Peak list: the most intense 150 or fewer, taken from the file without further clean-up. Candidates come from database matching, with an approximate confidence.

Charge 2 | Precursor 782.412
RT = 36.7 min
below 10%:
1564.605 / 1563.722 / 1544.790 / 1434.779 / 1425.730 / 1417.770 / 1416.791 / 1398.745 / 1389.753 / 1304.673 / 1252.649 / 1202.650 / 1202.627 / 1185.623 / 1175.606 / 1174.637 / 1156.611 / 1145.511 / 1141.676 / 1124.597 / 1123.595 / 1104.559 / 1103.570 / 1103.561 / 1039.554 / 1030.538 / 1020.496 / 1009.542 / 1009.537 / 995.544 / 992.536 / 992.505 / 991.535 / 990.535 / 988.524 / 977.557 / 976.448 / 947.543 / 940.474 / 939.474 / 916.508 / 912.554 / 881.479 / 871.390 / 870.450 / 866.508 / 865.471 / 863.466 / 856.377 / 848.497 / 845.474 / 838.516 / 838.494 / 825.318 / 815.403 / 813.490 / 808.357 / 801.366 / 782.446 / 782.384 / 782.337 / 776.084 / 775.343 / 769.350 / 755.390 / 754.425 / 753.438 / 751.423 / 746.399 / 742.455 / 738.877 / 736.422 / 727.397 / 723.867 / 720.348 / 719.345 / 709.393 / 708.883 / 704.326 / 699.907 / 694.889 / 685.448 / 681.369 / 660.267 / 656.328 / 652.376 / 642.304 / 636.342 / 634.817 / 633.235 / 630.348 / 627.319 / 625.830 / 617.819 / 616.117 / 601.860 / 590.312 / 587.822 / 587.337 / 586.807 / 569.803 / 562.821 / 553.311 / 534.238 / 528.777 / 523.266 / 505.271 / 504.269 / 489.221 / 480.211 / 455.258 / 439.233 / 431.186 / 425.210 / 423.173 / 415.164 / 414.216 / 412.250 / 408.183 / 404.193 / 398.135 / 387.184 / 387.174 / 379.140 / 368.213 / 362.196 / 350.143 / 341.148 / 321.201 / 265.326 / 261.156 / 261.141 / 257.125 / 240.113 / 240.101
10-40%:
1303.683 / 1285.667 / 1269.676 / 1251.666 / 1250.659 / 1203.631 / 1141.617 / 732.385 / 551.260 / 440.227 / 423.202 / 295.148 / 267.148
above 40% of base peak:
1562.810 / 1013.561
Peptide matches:
* FFQQPALRDVTIE | 0.99
PTMs: none
Calculated mass: 1562.8093 Da
Intensity explained: 45%
Bond coverage: 10 of 12
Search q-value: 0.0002
Protein match: Galactokinase (galK, P0A6T4)
Position in protein: 236-248
Protein's organism: Escherichia coli
Specificity: one end was not made by the enzyme
Order not shown by the fragments: R8-D9
Fragment assignments:
257.125	int. QQ
261.141	y2
267.148	a2
404.193	int. FQQ
423.202	b3
523.266	a4
534.238	b4-17
551.260	b4
553.311	int. PALRD
652.376	int. PALRDV
708.883	b12^2
719.345	b6
720.348	b6 M+1
732.385	y6
815.403	b7-17
845.474	y7
916.508	y8
995.544	y9-18
1013.561	y9
1103.561	b9
1104.559	b9 M+1
1124.597	y10-17
1141.617	y10
1174.637	a10
1202.627	b10
1252.649	y11-17
1269.676	y11
1285.667	b11-18
1303.683	b11
1398.745	b12-18

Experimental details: The study covers Saccharomyces cerevisiae and Escherichia coli str. K-12 substr. W3110. The peptides come from proteins digested with trypsin. Which instrument? Bruker Daltonics timsTOF series.